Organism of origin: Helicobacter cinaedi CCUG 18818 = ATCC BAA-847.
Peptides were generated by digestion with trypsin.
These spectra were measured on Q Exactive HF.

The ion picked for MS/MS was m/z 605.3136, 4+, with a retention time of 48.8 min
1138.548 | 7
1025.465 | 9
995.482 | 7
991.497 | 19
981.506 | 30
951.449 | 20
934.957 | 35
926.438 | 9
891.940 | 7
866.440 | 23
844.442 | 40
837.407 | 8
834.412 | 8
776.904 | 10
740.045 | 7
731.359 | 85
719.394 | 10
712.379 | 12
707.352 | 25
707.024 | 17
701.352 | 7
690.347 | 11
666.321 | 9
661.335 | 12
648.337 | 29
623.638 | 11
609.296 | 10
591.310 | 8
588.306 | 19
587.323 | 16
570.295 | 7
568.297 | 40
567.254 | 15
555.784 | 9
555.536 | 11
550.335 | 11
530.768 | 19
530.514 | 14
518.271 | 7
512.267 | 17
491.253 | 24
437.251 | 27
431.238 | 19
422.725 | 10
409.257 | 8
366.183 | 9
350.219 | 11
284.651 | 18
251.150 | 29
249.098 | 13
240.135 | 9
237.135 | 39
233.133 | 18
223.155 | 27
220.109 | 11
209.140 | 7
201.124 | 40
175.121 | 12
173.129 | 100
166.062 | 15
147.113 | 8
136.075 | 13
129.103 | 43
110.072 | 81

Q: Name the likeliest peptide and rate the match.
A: SIVHISNDEKNSIHIYHQQR (confident)

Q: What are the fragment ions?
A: 110.072 Imm-H; 136.075 Imm-Y; 173.129 a2; 175.121 y1; 201.124 b2; 209.140 int. VH-CO; 223.155 int. HI-CO; 237.135 int. VH; 251.150 int. HI; 284.651 y4^2; 350.219 int. IVH; 366.183 y5^2; 409.257 a4; 422.725 y6^2; 431.238 y3; 437.251 b4; 491.253 y7^2; 518.271 y12^3; 530.514 y17^4; 530.768 y17^4 M+1; 550.335 b5; 568.297 y4; 591.310 y9^2; 623.638 y15^3; 648.337 y10^2; 661.335 y16^3; 707.024 y17^3; 712.379 y11^2; 731.359 y5; 740.045 y18^3; 776.904 y12^2; 834.412 y13^2; 844.442 y6; 866.440 b8; 926.438 y15-NH3^2; 934.957 y15^2; 981.506 y7; 991.497 y16^2; 995.482 b9